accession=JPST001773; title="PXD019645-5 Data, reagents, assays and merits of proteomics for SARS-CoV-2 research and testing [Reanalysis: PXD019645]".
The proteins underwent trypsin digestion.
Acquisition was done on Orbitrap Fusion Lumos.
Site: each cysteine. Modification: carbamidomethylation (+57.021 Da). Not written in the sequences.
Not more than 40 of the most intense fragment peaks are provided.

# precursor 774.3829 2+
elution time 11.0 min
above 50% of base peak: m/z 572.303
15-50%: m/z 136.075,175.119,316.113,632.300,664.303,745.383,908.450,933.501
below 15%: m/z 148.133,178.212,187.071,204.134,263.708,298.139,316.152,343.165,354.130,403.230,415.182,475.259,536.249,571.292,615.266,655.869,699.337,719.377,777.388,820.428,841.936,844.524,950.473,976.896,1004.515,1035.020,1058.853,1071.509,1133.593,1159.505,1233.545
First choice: ADEVEALTFPPSSGK
P(correct): 0.99
Mods: none
Precursor error: -0.2 ppm
Explained intensity: 38%
Stretches of unproven order: A1-D2, E5-A6, P11-S13, G14-K15
Labelled peaks: 187.071 [b2], 204.134 [y2], 316.113 [b3], 415.182 [b4], 475.259 [y5], 572.303 [y6], 615.266 [b6], 719.377 [y7], 820.428 [y8], 933.501 [y9], 1133.593 [y11]